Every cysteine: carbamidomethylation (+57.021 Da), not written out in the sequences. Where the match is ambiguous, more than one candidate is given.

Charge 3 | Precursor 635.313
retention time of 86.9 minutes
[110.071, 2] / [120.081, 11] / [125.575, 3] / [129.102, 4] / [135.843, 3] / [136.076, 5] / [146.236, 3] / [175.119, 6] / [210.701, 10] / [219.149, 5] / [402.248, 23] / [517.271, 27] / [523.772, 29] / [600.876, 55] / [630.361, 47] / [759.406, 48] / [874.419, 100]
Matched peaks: Imm-F at 120.081; y1 at 175.119; y4 at 402.248; y5 at 517.271; y6 at 630.361; y7 at 759.406; y8 at 874.419
Possible peptides:
  ENAPCLVFVDEIDAVGR: probable
Modifications: only the fixed ones; Calculated monoisotopic mass: 1902.9146 Da; Matched intensity: 69%; Cleavages seen: 6 of 16; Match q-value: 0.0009; Protein: AAA+ ATPase domain-containing protein (CHLRE_17g720050v5, A8J6C7); Position in protein: 306-322; Species: Chlamydomonas reinhardtii; Observed mass: 1902.917 Da

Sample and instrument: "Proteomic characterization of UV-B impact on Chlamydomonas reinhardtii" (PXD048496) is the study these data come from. The sample was obtained from Chlamydomonas reinhardtii. Experimental condition: material: cells, membrane-enriched pellet; treatment: UV-B; time: 16 h; medium: High Salt Medium. The sample was digested using trypsin. MS/MS acquired on Q Exactive HF.